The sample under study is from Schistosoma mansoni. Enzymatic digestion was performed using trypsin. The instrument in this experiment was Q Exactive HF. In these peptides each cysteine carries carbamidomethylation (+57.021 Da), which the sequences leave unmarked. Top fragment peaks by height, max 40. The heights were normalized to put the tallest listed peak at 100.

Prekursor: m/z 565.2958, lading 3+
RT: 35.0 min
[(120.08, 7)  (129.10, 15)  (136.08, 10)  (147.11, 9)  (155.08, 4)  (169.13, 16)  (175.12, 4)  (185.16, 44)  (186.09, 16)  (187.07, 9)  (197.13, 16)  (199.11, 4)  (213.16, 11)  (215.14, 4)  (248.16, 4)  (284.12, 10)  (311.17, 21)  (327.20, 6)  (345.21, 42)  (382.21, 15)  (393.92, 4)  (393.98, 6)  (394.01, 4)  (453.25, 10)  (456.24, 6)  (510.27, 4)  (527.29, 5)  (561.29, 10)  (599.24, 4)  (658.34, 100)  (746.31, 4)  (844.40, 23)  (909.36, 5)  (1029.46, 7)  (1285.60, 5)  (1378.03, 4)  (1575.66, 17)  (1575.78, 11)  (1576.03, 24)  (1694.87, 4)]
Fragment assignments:
  658.34 y6
  185.16 a2
  345.21 y3
  844.40 y8
  311.17 internal PVN
  197.13 internal PV
  169.13 internal PV-CO
  186.09 internal NA
  382.21 internal PVNA
  129.10 y1-H2O
  213.16 b2
  453.25 internal PVNAA
  561.29 y5
  284.12 internal GEP
  187.07 internal GE
  147.11 y1
  456.24 y4-H2O
  327.20 y3-H2O
  1285.60 y13
  510.27 internal PVNAAG
  248.16 y2
  199.11 internal PT
Putative IDs: {"VIPVNAAGQGEPSEPTK": 0.99}
Modifications: none
Molecular formula: C73H120N20O26
Monoisotopic mass: 1692.8683 Da
Mass error: -1.6 ppm
Intensity explained: 75%
Bonds covered: 8 of 16
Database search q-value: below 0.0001